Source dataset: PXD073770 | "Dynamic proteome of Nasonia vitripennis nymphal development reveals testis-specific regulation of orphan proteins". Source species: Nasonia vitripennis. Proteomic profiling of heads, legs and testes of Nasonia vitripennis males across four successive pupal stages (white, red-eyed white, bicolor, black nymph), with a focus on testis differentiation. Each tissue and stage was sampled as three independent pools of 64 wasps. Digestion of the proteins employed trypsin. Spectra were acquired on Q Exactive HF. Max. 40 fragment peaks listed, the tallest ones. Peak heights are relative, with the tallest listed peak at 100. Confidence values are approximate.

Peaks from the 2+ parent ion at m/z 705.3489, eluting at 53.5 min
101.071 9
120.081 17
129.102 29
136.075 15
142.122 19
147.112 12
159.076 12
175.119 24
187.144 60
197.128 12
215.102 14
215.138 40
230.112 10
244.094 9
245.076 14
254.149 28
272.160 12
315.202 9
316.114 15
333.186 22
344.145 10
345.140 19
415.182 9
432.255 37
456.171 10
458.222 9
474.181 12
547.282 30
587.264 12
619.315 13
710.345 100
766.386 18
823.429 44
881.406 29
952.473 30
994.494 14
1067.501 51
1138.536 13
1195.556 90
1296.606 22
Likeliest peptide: ITGADEIYDVSAR (confidence 99%)
Chemical formula: C60H96N16O23
Calculated mass: 1408.6834 Da
Precursor error: -0.1 ppm
Bond coverage: 11 of 12
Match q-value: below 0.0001
Protein: NADH dehydrogenase [ubiquinone] 1 beta subcomplex subunit 4 (A0A7M6UDG5)
Measured neutral mass: 1408.683 Da
Fragment ions: 136.075 (imm Y), 159.076 (int(TG)), 175.119 (y1), 187.144 (a2), 197.128 (b2-H2O), 215.102 (int(DV)), 215.138 (b2), 230.112 (int(TGA)), 244.094 (int(GAD)), 245.076 (int(DE)), 254.149 (b3-H2O), 272.160 (b3), 316.114 (int(ADE)), 333.186 (y3), 345.140 (int(TGAD)), 432.255 (y4), 458.222 (b5), 547.282 (y5), 587.264 (b6), 710.345 (y6), 823.429 (y7), 952.473 (y8), 1067.501 (y9), 1138.536 (y10), 1195.556 (y11), 1296.606 (y12)